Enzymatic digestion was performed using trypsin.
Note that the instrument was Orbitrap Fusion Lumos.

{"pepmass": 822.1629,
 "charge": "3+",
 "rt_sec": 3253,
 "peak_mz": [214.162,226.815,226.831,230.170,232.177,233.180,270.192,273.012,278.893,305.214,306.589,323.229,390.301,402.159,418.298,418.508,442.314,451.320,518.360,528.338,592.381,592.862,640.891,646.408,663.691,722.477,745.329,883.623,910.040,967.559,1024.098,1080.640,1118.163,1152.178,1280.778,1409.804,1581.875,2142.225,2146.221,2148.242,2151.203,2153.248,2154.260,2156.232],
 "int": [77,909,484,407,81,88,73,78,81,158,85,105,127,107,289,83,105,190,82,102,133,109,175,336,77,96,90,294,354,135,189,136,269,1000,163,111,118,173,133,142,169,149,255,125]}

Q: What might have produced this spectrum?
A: [TMTpro]-ILDSK[TMTpro]DEGDK[TMTpro]K[TMTpro]
Estimated confidence: 99%
Close rivals: n/a

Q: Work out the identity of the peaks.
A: 305.214 -> cleaved tag, 390.301 -> a1, 418.298 -> b1, 442.314 -> y2++, 451.320 -> y1, 528.338 -> y4++, 592.862 -> y5++, 640.891 -> b6++, 646.408 -> b3, 883.623 -> y2, 910.040 -> y8++, 967.559 -> y9++, 1024.098 -> y10++, 1280.778 -> b6, 1409.804 -> b7, 1581.875 -> b9

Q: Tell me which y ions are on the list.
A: y1, y2, y4, y5, y8, y9 and y10.